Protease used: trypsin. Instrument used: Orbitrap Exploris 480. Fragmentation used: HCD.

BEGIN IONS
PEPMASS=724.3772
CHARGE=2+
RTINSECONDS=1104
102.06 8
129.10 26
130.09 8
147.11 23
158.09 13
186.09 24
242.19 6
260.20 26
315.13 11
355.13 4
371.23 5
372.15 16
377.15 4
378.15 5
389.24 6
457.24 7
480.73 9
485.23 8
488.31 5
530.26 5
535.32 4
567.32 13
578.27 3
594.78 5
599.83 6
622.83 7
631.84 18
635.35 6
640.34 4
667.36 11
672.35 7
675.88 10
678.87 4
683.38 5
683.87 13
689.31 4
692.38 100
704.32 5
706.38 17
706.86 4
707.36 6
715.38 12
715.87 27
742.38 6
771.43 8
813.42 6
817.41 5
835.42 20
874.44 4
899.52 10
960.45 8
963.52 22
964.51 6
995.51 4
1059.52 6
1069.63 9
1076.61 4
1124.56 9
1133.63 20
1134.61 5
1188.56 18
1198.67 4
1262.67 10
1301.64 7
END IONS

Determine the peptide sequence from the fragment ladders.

A neutral mass of 1446.740 Da follows from the precursor at m/z 724.3772 with charge 2+.

y series from the C-terminal end, starting value H2O + H+ (19.018):
y1 147.11: +128.09 = K
y2 260.20: +113.09 = L/I
y3 389.24: +129.04 = E
y4 488.31: +99.07 = V
y5 635.35: +147.04 = M(+15.99)
y6 706.38: +71.03 = A
y7 835.42: +129.04 = E
y8 963.52: +128.10 = K
y9 1076.61: +113.09 = L/I
y10 1133.63: +57.02 = G
y11 1262.67: +129.04 = E
From the last y ion to the intact peptide (MH+): 185.08 = a gap that could be A + N, or G + Q

b ions: N-terminus first, starting mass one proton (1.007):
b2 186.09: +185.08 = a gap that could be A + N, or G + Q
b3 315.13: +129.04 = E
b4 372.15: +57.02 = G
b5 485.23: +113.08 = L/I
b7 742.38: +257.15 = a gap that could be E + K, or R + T
b8 813.42: +71.04 = A
b9 960.45: +147.03 = M(+15.99)
b10 1059.52: +99.07 = V
b11 1188.56: +129.04 = E
b12 1301.64: +113.08 = L/I
Final b -> MH+ less water: 128.10 = K

Reading, N- to C-terminus: [185.08]EGLKEAM[Oxidation]VELK (unresolved stretches are given as masses). Leu and Ile weigh the same, so both are written L.

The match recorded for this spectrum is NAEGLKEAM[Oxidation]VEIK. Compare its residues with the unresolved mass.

185.08 = NA (calculated 185.080)
The peptide's calculated mass is 1446.739 Da.

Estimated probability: 0.99
Annotation:
| m/z | ion |
|---|---|
| 147.11 | y1 |
| 260.20 | y2 |
| 389.24 | y3 |
| 488.31 | y4 |
| 635.35 | y5 |
| 706.38 | y6 |
| 835.42 | y7 |
| 963.52 | y8 |
| 1076.61 | y9 |
| 1133.63 | y10 |
| 567.32 | y10^2 |
| 1262.67 | y11 |
| 631.84 | y11^2 |
| 667.36 | y12^2 |
| 186.09 | b2 |
| 315.13 | b3 |
| 372.15 | b4 |
| 485.23 | b5 |
| 742.38 | b7 |
| 813.42 | b8 |
| 960.45 | b9 |
| 480.73 | b9^2 |
| 1059.52 | b10 |
| 530.26 | b10^2 |
| 1188.56 | b11 |
| 594.78 | b11^2 |
| 1301.64 | b12 |
| 129.10 | y1-H2O |
| 130.09 | y1-NH3 |
| 242.19 | y2-H2O |
| 371.23 | y3-H2O |
| 771.43 | y7-CH4SO |
| 817.41 | y7-H2O |
| 899.52 | y8-CH4SO |
| 1069.63 | y10-CH4SO |
| 535.32 | y10-CH4SO^2 |
| 1198.67 | y11-CH4SO |
| 622.83 | y11-H2O^2 |
| 355.13 | b4-NH3 |
| 995.51 | b10-CH4SO |
| 1124.56 | b11-CH4SO |
| 158.09 | a2 |
| 457.24 | a5 |
| 692.38 | precursor-CH4SO^2 |
| 715.38 | precursor-H2O^2 |
| 715.87 | precursor-NH3^2 |
| 102.06 | imm. E |